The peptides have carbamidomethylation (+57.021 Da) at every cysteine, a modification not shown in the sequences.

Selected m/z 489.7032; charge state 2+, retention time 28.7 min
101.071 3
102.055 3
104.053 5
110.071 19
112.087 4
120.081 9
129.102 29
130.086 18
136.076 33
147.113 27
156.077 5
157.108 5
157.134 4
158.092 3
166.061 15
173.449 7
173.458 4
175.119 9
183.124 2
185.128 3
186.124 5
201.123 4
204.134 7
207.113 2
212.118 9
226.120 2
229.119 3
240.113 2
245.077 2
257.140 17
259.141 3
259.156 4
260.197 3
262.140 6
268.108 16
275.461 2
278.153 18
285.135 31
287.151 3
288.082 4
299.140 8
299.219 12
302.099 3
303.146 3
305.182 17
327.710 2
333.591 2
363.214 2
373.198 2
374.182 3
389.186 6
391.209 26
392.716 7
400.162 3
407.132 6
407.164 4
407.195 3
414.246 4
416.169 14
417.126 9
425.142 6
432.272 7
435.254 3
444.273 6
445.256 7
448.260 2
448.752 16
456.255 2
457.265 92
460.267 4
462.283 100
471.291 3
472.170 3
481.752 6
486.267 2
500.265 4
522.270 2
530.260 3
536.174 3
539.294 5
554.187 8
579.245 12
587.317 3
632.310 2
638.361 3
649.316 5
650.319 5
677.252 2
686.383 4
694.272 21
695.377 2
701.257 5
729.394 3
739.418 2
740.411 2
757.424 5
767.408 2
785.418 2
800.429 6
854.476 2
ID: FHN(+0.98)GDEMK (confidence 99%)
Mods: deamidation on N3
Intensity explained: 31%
Backbone bonds with an ion: 6 of 7
From protein: ABC transporter, substrate-binding protein, family 5 (oppA3, D5RBV3)
Location: 107-114
What each peak is: [(102.06, "immonium E"), (104.05, "immonium M"), (110.07, "immonium H"), (120.08, "immonium F"), (129.10, "y1-H2O"), (130.09, "y1-NH3"), (147.11, "y1"), (257.14, "a2"), (278.15, "y2"), (285.14, "b2"), (288.08, "int N(+0.98)GD"), (302.10, "int GDE"), (389.19, "y3-H2O"), (400.16, "b3"), (407.16, "y7-H2O++"), (407.20, "y3"), (416.17, "y7++"), (417.13, "int N(+0.98)GDE"), (425.14, "int HN(+0.98)GD"), (579.25, "y5"), (677.25, "y6-NH3"), (694.27, "y6"), (701.26, "b6")]

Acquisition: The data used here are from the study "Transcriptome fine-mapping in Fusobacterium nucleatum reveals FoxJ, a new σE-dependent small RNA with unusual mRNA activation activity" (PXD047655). Sample species: Fusobacterium nucleatum subsp. nucleatum ATCC 23726. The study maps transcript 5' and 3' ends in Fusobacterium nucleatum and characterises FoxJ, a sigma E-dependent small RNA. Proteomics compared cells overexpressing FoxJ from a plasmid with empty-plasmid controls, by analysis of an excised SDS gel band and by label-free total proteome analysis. Sample conditions: strain: ATCC 23726; material: cells; genome: NZ_CP028109.1. The proteins had been digested by trypsin. Instrument: Orbitrap Fusion, HCD.